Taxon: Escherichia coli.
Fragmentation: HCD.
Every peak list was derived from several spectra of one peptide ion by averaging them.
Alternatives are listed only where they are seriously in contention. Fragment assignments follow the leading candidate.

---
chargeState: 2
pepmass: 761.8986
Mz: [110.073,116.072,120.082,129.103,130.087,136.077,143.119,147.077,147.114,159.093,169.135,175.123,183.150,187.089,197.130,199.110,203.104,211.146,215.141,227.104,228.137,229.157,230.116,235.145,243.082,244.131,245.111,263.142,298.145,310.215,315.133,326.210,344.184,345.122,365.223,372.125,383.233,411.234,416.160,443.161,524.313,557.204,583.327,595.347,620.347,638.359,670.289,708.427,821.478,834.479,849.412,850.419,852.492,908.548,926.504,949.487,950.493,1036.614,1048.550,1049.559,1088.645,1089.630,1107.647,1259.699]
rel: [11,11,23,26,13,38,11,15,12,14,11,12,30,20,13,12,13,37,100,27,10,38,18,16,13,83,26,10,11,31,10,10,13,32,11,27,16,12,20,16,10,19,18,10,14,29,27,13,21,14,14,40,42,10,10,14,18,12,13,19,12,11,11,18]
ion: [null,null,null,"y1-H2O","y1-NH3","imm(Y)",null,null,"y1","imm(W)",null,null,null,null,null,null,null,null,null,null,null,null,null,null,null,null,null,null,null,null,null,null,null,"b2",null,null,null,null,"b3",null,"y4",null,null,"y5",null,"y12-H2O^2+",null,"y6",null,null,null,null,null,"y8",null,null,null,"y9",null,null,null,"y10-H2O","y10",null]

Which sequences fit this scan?
[+43.0058]-WDAAQSLLATYIK (99%)

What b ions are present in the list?
b2 and b3.